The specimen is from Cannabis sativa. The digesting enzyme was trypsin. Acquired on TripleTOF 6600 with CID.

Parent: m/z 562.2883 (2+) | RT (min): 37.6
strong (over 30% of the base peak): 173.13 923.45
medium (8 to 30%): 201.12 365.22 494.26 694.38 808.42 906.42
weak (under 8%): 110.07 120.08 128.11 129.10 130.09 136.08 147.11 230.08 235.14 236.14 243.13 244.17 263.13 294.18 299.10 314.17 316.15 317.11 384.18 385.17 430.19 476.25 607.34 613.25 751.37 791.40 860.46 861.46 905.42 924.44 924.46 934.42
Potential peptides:
  SLDNSLEAFK: 99%
Modified residues: none
Molecular formula: C49H78N12O18
Precursor error: +5.6 ppm
Explained intensity: 86%
Neutral mass: 1122.562 Da
Stretches of unproven order: S1-L2
Matched peaks: 147.11 = y1 | 294.18 = y2 | 365.22 = y3 | 494.26 = y4 | 607.34 = y5 | 694.38 = y6 | 808.42 = y7 | 923.45 = y8 | 201.12 = b2 | 316.15 = b3 | 430.19 = b4 | 129.10 = y1-H2O | 130.09 = y1-NH3 | 476.25 = y4-H2O | 791.40 = y7-NH3 | 905.42 = y8-H2O | 906.42 = y8-NH3 | 173.13 = a2 | 230.08 = internal DN | 243.13 = internal LE | 314.17 = internal LEA | 120.08 = immonium F